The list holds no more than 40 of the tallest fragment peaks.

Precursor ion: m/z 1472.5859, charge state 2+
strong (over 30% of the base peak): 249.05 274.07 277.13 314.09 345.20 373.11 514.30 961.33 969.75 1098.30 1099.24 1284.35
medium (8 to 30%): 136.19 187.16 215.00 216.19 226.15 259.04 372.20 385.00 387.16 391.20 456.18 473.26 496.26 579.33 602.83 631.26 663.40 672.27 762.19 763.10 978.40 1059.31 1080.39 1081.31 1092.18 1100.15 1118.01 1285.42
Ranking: no peptide assigned
Observed mass: 2943.157 Da

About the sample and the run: The sample was prepared from Mus musculus. For these measurements the instrument was Orbitrap Fusion Lumos. Fragments were measured at unit resolution, so match them within 0.5 m/z.